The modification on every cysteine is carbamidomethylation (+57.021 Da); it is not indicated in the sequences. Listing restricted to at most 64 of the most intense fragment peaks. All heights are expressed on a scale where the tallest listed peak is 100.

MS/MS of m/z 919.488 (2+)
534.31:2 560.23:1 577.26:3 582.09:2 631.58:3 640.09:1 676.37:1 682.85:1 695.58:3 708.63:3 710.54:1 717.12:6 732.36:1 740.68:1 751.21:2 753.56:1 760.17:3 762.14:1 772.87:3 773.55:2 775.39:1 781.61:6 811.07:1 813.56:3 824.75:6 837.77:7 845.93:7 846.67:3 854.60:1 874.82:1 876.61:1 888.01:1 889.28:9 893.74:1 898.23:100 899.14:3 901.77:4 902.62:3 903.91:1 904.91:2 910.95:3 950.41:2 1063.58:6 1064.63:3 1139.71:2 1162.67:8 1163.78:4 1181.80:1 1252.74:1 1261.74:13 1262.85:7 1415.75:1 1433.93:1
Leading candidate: ISDDIIRHIVVK(+43.01)EEE - 0.90
Modified residues: carbamylation on K12; Molecular formula: C79H132N22O28; Share of listed intensity explained: 22%; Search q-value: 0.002; Protein: Small ribosomal subunit protein bS6 (rpsF, P21468); Measured neutral mass: 1836.961 Da; Order not shown by the fragments: I1-R7, K12-E14
Fragment matches:
mz,ion
577.26,y4
813.56,b7
845.93,b14^2+
950.41,b8
1063.58,b9
1064.63,b9 M+1
1162.67,b10
1163.78,b10 M+1
1261.74,b11
1262.85,b11 M+1

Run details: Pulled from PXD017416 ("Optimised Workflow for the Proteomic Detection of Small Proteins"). Organism: Bacillus subtilis subsp. subtilis str. 168. Sample conditions: strain: 168 trp+; material: cells; extract: Lys-C digest; method: LTQ Orbitrap Elite, CID. Precursors were fragmented using CID. Fragment tolerance: 0.5 m/z.